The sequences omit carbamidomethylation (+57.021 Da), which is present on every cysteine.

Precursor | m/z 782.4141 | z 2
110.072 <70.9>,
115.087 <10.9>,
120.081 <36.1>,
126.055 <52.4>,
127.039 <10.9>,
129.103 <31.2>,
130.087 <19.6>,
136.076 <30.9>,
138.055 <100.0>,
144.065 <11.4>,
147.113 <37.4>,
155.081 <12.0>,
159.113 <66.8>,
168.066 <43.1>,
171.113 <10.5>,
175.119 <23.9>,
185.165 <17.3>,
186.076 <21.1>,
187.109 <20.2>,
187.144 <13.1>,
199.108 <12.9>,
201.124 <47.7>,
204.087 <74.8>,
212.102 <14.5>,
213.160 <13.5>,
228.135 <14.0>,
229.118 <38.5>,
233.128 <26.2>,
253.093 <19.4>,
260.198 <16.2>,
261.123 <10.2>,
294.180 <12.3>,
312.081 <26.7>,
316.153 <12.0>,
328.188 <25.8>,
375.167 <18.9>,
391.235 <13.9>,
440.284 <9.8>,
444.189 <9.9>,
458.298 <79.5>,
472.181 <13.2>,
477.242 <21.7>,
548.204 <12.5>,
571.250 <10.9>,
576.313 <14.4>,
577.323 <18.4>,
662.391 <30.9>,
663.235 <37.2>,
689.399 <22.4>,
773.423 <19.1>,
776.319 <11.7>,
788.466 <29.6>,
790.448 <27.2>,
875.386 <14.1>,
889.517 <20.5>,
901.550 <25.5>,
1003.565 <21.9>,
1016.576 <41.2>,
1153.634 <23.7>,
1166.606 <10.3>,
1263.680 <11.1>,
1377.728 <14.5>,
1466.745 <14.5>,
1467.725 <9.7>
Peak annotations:
- 147.113: y1
- 260.198: y2
- 458.298: y4
- 662.391: y6
- 790.448: y7
- 889.517: y8
- 1003.565: y9
- 1263.680: y11
- 1377.728: y13
- 187.109: b2
- 129.103: y1-H2O
- 130.087: y1-NH3
- 440.284: y4-H2O
- 773.423: y7-NH3
- 159.113: a2
- 212.102: internal-GGP
- 375.167: internal-PYN
- 120.081: Imm-F
- 136.076: Imm-Y
Candidate: SVGGPYNVQGFPTLK
Certainty: 99%
Other possibilities: none in contention
Modifications: none
Intensity explained: 33%
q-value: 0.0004
Protein match: Protein disulfide-isomerase A6 homolog (pdi-6, Q11067)
Position in protein: 87-101
Measured neutral mass: 1562.814 Da

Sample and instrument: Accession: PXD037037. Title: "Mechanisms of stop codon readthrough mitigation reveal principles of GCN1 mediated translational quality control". Species listed for the study: Caenorhabditis elegans and Homo sapiens. Protein digestion was performed with trypsin. Mass spectrometer Q Exactive HF, fragmentation HCD.